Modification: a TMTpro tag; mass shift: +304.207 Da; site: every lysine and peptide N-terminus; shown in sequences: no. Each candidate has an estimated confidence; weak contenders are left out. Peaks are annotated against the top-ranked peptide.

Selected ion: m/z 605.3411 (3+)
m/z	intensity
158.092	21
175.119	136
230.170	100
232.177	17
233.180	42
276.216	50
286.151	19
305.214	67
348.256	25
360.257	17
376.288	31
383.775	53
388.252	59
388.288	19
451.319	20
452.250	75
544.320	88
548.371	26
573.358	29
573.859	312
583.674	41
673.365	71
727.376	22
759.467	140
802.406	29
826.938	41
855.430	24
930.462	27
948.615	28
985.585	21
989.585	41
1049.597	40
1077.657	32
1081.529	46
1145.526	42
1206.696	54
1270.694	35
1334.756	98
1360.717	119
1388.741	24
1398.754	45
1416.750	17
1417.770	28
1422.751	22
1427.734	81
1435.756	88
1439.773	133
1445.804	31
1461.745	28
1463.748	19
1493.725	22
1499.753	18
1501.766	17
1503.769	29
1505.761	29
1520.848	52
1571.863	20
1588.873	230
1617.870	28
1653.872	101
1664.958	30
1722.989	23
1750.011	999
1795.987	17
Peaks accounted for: 175.119 [y1], 1334.756 [b6-CH4SO], 544.320 [y4], 452.250 [b1], 673.365 [y5], 305.214 [tag ion], 1206.696 [b5-CH4SO], 1398.754 [b6], 1270.694 [b5], 1077.657 [b4-CH4SO], 802.406 [y6], 948.615 [b3-CH4SO], 930.462 [y7], 158.092 [y1-NH3], 286.151 [y2-NH3]
Peptide candidates:
- M[+15.9949]KQEEQLQR (prob. 90%)
Molecular formula: C64[13C]14H134N18[15N]4O24S | Precursor error: +0.1 ppm | Bond coverage: 7 of 8 | From protein: Galactosylgalactosylxylosylprotein 3-beta-glucuronosyltransferase 3 (B3gat3, P58158) | Position in protein: 316-324 | Species: Mus musculus | Observed mass: 1813.001 Da | Residues whose order the peaks leave open: L7-Q8

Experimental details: The sample comes from Mus musculus. Proteins were proteolysed with trypsin. Acquisition instrument: Orbitrap Fusion Lumos.